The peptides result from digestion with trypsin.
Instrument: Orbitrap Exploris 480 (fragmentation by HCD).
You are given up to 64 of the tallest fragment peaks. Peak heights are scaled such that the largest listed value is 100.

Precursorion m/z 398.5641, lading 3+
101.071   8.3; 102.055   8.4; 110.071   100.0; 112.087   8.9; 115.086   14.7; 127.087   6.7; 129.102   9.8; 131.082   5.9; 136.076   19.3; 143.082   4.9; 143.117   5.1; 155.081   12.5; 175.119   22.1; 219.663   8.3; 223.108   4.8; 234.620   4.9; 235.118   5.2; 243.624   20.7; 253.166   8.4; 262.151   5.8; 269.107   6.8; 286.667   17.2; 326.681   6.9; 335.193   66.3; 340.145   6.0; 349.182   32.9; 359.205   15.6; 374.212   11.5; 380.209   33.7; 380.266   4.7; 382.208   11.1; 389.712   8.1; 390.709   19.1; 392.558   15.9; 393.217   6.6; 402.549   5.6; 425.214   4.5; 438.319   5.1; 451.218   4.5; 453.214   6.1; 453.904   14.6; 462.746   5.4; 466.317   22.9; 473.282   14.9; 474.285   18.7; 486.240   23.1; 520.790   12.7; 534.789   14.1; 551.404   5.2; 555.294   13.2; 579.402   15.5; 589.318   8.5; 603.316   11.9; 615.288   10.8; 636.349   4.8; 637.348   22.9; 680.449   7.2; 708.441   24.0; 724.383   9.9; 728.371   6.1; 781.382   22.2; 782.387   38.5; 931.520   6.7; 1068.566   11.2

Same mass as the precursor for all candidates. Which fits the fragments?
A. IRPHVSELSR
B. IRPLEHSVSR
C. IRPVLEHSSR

Option C.

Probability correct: 0.99
Identified fragments: immonium E 102.055, immonium H 110.071, immonium R-NH3 112.087, b2-NH3++ 127.087, y1 175.119, y4-H2O++ 234.620, y4++ 243.624, b2-NH3 253.166, y2 262.151, y3 349.182, prec-H2O+++ 392.558, a4 438.319, y8++ 462.746, b4 466.317, y4 486.240, a5 551.404, b5 579.402, y5 615.288, a6 680.449, b6 708.441, y6 728.371